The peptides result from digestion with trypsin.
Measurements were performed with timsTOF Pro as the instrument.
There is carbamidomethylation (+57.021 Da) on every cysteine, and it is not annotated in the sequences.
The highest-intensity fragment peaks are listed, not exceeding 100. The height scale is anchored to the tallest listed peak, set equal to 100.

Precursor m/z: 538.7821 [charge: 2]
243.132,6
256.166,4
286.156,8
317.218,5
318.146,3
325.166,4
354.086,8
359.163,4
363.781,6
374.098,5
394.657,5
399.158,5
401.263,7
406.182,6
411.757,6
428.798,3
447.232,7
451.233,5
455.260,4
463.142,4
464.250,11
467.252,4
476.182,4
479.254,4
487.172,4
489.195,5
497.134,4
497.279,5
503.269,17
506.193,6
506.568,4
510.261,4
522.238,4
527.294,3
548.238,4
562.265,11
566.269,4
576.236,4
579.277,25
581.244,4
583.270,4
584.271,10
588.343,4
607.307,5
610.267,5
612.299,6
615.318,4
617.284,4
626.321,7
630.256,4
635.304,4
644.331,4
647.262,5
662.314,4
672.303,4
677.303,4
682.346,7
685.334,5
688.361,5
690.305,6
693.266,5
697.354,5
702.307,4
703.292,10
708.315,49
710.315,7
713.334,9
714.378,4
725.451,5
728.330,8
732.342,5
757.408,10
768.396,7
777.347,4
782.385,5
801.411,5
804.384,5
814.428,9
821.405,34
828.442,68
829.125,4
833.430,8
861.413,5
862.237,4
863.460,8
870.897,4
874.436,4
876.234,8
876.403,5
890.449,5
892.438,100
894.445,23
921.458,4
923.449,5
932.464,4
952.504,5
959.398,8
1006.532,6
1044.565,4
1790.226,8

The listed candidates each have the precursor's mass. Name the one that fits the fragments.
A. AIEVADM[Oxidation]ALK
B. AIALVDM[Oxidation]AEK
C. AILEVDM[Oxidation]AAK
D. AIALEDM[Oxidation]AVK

Option: D; peptide: AIALEDM[Oxidation]AVK. Matches among the b and y ions: 2 for A, 6 for B, 2 for C and 8 for D.

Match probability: 0.99
Marked peaks:
  256.17 b3
  317.22 y3
  318.15 int(M[Oxidation]AV)
  447.23 y4-NH3
  464.25 y4
  503.27 y9 2+
  579.28 y5
  690.31 y6-H2O
  708.32 y6
  757.41 y7-CH4SO
  804.38 y7-NH3
  821.41 y7
  828.44 y8-CH4SO
  874.44 y8-H2O
  892.44 y8